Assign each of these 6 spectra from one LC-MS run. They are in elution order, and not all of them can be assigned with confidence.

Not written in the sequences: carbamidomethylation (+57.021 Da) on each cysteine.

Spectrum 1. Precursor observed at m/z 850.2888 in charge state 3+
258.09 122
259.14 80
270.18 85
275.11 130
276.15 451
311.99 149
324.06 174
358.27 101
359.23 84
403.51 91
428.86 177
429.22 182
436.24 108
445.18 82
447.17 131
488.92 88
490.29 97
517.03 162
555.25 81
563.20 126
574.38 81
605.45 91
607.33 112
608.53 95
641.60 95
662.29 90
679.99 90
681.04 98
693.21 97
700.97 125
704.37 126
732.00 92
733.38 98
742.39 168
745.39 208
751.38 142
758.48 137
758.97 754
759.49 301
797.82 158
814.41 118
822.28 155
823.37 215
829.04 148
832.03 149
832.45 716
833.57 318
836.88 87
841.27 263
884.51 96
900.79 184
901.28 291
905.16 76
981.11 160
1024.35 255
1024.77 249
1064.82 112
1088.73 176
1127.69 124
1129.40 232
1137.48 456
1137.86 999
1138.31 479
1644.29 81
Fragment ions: no assignments
Best candidate: none found

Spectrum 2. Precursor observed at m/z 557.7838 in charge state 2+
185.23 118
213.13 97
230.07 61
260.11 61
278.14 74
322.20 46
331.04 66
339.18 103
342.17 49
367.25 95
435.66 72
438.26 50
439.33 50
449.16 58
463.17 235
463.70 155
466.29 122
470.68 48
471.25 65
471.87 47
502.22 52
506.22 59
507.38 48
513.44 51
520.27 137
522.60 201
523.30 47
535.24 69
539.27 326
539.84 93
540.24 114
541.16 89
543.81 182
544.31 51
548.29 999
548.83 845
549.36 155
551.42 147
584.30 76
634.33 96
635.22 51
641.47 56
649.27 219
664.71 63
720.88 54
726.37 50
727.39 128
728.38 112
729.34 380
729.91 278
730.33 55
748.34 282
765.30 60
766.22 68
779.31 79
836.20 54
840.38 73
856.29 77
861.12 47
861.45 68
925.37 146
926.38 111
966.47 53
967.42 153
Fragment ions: p-H2O^2 at 548.29, y6 at 748.34, y5 at 649.27, y4 at 520.27, b5 at 466.29, a4 at 339.18, b4 at 367.25, y7 at 861.45, y3 at 449.16, y4-H2O at 502.22, a5 at 438.26
Best candidate: GPVLVEANCR
Posterior probability: 90%
Could also be: none close

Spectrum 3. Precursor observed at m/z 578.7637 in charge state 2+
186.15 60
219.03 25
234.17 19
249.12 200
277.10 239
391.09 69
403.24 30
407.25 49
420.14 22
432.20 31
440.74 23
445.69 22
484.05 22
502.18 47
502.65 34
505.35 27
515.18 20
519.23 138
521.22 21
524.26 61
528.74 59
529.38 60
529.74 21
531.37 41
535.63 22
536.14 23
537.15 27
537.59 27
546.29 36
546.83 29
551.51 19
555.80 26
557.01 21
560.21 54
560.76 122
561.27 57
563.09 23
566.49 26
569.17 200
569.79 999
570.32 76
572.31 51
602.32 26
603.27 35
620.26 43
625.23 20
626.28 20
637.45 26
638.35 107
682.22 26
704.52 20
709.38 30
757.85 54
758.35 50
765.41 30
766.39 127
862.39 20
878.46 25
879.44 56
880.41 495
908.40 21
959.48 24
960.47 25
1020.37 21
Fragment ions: no assignments
Best candidate: none found

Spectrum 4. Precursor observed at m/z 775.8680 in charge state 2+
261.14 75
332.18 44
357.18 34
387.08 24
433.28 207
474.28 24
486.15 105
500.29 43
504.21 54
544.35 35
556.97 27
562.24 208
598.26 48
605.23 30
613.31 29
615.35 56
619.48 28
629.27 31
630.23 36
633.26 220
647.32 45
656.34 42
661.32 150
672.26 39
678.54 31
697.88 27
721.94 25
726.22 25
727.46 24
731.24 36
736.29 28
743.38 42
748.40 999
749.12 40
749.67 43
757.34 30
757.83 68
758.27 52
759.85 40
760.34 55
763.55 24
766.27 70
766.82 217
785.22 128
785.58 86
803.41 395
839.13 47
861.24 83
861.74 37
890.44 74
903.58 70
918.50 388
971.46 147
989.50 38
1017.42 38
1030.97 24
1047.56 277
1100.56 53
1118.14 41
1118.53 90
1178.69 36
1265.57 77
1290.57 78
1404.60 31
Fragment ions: no assignments
Best candidate: not identified

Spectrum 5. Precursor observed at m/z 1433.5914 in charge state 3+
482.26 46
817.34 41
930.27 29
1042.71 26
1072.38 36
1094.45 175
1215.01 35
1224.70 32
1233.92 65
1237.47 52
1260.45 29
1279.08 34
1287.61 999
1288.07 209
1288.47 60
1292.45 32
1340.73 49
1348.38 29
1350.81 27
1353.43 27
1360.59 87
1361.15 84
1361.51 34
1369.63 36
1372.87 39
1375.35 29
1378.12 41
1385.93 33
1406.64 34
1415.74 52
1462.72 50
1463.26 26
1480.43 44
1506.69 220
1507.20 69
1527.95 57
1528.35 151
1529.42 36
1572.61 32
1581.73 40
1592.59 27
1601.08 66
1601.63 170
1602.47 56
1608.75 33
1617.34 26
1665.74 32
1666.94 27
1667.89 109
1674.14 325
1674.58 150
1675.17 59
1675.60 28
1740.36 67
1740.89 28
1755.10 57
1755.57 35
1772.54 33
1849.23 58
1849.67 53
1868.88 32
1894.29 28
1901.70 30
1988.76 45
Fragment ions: no assignments
Best candidate: no reliable match

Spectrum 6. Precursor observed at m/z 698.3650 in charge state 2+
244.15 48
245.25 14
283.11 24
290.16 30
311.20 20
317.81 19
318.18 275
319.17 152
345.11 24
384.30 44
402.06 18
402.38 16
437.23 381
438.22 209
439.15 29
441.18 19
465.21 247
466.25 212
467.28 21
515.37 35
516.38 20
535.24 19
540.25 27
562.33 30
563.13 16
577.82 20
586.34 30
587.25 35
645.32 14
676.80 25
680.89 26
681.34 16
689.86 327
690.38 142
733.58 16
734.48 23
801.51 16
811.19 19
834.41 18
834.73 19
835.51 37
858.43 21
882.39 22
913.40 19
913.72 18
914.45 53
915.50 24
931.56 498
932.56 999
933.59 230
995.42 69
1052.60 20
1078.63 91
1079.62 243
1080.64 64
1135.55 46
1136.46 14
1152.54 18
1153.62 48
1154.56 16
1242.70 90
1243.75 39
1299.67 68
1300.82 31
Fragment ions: no assignments
Best candidate: unassigned

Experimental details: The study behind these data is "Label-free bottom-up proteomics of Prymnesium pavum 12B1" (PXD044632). The sample was taken from Prymnesium parvum. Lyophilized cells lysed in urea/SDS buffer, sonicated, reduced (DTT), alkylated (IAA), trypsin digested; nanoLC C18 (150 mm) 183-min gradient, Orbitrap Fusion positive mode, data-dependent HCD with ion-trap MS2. Peptides were generated by digestion with trypsin. The instrument in this experiment was Orbitrap Fusion; ions were fragmented by CID. Fragments were measured at unit resolution, so match them within 0.5 m/z.